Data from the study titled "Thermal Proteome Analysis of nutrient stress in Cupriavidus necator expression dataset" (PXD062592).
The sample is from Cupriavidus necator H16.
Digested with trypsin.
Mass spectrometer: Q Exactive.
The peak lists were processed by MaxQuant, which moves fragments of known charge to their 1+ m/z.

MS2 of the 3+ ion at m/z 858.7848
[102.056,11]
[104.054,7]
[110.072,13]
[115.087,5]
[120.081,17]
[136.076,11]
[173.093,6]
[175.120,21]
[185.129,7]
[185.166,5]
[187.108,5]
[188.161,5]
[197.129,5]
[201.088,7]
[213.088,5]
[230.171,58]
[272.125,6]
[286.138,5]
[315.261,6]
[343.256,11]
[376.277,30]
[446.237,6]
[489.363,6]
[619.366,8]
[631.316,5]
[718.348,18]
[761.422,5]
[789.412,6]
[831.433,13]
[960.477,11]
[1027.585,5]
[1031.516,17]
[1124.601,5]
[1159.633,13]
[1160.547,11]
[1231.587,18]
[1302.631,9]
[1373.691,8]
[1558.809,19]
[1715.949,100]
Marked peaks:
| m/z | ion |
|---|---|
| 175.120 | y_1 +R |
| 446.237 | y_4 +AAE |
| 631.316 | y_6 +NA |
| 718.348 | y_7 +S |
| 831.433 | y_8 +L |
| 960.477 | y_9 +E |
| 1031.516 | y_10 +A |
| 1160.547 | y_11 +E |
| 1231.587 | y_12 +A |
| 1302.631 | y_13 +A |
| 789.412 | b_5 |
| 1159.633 | b_9 |
| 761.422 | a_5 |
| 272.125 | internal-AAE |
| 102.056 | E immonium |
| 104.054 | M immonium |
| 230.171 | cleaved tag |
First choice: MNK(tmt)GELVSAIAAEAELSNAAAER
How sure: 99%
PTMs: a TMT 6/10/11-plex tag on K3
Molecular formula: C105[13C]4H185N30[15N]O38S
Explained intensity: 45%
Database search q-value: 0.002
Organism: Cupriavidus necator
Order not fixed by the main ion series: M1-E5, L6-A9, N18-A19, A20-E22